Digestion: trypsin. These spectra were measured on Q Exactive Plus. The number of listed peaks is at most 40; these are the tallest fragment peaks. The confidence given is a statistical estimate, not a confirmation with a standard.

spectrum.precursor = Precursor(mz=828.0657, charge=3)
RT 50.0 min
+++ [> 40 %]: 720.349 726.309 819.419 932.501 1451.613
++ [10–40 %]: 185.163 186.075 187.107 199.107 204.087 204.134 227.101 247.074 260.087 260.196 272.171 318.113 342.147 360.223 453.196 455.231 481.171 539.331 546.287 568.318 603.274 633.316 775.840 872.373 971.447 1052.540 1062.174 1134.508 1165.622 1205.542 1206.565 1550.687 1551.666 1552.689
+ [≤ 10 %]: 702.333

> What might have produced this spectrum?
{"FDLETHEVYAMDVLVSSGEGVGK": "99%"}

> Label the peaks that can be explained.
187.11 is y2-NH3 | 204.13 is y2 | 247.07 is internal MD | 318.11 is internal AMD | 360.22 is y4 | 481.17 is internal YAMD | 546.29 is y6 | 603.27 is b10++ | 633.32 is y7 | 702.33 is y8-H2O | 720.35 is y8 | 726.31 is b12++ | 775.84 is b13++ | 819.42 is y9 | 872.37 is b7 | 932.50 is y10 | 971.45 is b8 | 1134.51 is b9 | 1205.54 is b10 | 1451.61 is b12 | 1550.69 is b13

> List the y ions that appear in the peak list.
y2, y4, y6, y7, y8, y9 and y10.

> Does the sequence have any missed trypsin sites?
No missed cleavages.

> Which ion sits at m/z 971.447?
The signal at m/z 971.447 corresponds to b8, namely the first 8 residues (FDLETHEV), charge 1+.